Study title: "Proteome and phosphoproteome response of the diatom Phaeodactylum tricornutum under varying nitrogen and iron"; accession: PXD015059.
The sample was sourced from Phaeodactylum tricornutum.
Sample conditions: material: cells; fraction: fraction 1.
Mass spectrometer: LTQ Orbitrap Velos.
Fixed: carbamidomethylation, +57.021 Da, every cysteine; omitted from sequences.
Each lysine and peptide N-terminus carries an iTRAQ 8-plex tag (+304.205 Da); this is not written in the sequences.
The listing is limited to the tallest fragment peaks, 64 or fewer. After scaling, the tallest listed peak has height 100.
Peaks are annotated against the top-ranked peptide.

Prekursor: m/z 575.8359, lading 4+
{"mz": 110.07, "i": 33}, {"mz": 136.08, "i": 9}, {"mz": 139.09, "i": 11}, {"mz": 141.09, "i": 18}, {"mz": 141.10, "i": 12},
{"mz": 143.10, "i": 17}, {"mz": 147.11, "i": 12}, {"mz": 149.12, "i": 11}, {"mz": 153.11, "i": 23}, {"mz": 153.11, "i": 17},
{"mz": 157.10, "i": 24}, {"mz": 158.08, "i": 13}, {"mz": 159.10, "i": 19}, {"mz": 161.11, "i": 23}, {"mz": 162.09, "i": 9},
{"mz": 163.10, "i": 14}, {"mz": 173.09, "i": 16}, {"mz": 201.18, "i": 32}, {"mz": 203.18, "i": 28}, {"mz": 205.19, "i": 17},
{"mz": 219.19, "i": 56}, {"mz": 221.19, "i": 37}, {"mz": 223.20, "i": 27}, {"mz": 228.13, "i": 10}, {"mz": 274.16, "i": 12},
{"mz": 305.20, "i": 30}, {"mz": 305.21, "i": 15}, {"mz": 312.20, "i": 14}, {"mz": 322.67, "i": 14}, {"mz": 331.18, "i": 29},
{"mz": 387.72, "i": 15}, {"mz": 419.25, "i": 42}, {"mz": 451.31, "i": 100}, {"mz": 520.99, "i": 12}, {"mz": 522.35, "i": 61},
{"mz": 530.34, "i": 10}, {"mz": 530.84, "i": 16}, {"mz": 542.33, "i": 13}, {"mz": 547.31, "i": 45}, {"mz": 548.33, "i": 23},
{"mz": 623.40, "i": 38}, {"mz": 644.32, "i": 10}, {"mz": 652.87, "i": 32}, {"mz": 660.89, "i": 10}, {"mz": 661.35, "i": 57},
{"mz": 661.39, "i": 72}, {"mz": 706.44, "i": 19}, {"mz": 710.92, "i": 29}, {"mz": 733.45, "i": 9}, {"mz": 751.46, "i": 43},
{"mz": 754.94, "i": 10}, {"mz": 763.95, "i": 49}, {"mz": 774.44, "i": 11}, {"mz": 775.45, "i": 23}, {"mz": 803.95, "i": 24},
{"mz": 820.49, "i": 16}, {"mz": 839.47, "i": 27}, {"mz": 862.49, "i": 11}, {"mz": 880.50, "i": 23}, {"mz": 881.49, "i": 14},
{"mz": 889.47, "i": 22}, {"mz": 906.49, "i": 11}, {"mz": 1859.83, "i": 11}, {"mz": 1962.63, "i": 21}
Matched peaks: 451.31 = y1+, 522.35 = y2+, 623.40 = y3+, 312.20 = y3++, 751.46 = y5+, 880.50 = y6+, 706.44 = y8++, 763.95 = y9++, 820.49 = y10++, 419.25 = b1+, 547.31 = b2+, 661.35 = b3+, 774.44 = b4+, 889.47 = b5+, 661.39 = b6++, 710.92 = b7++, 775.45 = b8++, 803.95 = b9++, 839.47 = b10++, 733.45 = y5-H2O+, 862.49 = y6-H2O+, 754.94 = y9-H2O++, 644.32 = b3-NH3+, 652.87 = b6-NH3++, 881.49 = b11-NH3++, 173.09 = int(AT), 228.13 = int(NI), 548.33 = int(DK), 305.21 = tag ion
Best hit: NQNIDKVEGATAK
Probability: 99%
PTMs: only the fixed ones; Formula: C78[13C]21H170N27[15N]3O31; Monoisotopic mass: 2299.3264 Da; Measured neutral mass: 2299.314 Da